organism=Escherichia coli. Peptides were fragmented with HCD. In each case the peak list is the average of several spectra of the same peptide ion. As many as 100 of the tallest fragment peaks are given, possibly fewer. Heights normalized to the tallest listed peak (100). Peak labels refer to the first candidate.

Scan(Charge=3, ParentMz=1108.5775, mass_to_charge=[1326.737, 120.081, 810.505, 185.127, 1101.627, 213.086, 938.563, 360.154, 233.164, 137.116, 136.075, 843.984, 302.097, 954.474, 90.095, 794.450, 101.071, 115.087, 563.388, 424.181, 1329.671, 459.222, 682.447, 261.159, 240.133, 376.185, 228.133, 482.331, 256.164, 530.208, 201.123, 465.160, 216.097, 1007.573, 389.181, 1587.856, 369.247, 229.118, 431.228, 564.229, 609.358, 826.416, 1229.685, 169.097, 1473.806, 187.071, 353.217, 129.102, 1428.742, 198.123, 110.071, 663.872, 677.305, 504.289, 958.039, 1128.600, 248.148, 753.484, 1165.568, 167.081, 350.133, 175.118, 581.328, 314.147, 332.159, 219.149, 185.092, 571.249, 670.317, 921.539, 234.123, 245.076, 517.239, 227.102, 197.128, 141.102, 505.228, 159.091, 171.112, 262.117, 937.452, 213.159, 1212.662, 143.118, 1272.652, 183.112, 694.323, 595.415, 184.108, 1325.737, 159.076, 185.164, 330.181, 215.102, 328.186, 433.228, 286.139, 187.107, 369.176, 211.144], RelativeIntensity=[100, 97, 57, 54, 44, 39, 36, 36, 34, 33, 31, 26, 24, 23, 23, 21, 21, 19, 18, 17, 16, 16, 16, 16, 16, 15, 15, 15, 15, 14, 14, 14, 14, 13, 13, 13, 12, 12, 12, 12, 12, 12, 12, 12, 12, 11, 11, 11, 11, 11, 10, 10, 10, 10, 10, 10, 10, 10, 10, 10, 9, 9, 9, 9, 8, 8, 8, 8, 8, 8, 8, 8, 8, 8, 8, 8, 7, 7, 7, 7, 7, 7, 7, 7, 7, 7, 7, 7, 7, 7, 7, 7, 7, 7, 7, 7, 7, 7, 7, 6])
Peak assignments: y1 +R[Label:13C(6)15N(4)] (185.127), y2 +A (256.164), y3 +L (369.247), y4 +L (482.331), y5 +I (595.415), y6 +S (682.447), y7 +A (753.484), y8 +G (810.505), y9 +Q (938.563), y10 +Y (1101.627), y11 +Q (1229.685), y12 +P (1326.737), y12(2+) (663.872), y13 +F (1473.806), y14 +N (1587.856), b2 +FL (261.159), b3 +D (376.185), b4 +E (505.228), b7 +K[Label:13C(6)15N(2)]GQ (826.416), b8 +Q (954.474), b10 +PN (1165.568), y9-NH3 (921.539), y11-NH3 (1212.662), b8-NH3 (937.452), a2 (233.164), internal AS (159.076), internal SI-H2O (183.112), internal PD-CO (185.092), internal VL-CO (185.164), internal SI (201.123), internal PD (213.086), internal VL (213.159), internal GAS (216.097), internal LN (228.133), internal LD (229.118), internal NF-CO (234.123), internal DE (245.076), internal NF (262.117), internal GQQ (314.147), internal PDF (360.154), internal PQY (389.181), internal PNPD (424.181), internal PDFV (459.222), internal PQYQ (517.239), internal PNPDF (571.249), internal PNPDFV (670.317), imm Q (101.071), imm F (120.081), imm Y (136.075)
Rank 1: FLDEK[Label:13C(6)15N(2)]GQQPNPDFVLNFPQYQGASILLAR[Label:13C(6)15N(4)]
How sure: 99%
PTMs: a heavy SILAC label on K5 and a heavy SILAC label on R29; Molecular formula: C140[13C]12H229N33[15N]6O44; Calculated mass: 3322.7105 Da; Matched intensity: 62%; Species: Escherichia coli